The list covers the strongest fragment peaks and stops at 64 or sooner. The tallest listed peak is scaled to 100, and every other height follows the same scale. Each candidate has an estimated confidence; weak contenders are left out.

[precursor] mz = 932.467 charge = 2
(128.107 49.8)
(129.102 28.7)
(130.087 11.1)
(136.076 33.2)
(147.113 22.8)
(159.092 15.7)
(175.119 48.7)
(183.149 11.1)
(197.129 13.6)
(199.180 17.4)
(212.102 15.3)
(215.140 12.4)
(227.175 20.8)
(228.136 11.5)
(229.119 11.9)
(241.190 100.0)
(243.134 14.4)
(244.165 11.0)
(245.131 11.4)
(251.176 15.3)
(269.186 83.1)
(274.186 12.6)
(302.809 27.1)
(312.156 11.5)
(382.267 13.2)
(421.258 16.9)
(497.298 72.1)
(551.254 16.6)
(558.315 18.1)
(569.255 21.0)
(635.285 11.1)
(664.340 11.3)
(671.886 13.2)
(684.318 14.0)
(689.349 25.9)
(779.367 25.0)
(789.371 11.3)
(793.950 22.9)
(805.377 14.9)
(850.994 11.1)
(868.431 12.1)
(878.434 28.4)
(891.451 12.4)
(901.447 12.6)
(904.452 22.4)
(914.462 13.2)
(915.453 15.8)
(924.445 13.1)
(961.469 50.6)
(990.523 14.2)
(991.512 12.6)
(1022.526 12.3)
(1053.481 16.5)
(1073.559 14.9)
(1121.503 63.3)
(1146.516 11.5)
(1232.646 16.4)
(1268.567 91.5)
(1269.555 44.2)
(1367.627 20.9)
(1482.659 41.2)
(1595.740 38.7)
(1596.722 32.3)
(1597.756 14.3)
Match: [Acetyl]-LILDVFC[Carbamidomethyl]GSQMHFVR (confidence 80%)
Explained peaks: 175.119 [y1]; 274.186 [y2]; 421.258 [y3]; 558.315 [y4]; 689.349 [y5]; 904.452 [y7]; 961.469 [y8]; 1121.503 [y9]; 1268.567 [y10]; 1367.627 [y11]; 684.318 [y11++]; 1482.659 [y12]; 1595.740 [y13]; 269.186 [b2]; 382.267 [b3]; 497.298 [b4]; 789.371 [y13-H2O++]; 251.176 [b2-H2O]; 128.107 [a1]; 241.190 [a2]; 199.180 [internal IL-CO]; 227.175 [internal IL]; 229.119 [internal LD]

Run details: The sample originates from Mus musculus. Conditions of this sample: strain: C57BL/6; material: jejunum enterocytes. Protein cleavage by trypsin. Acquired with HCD fragmentation.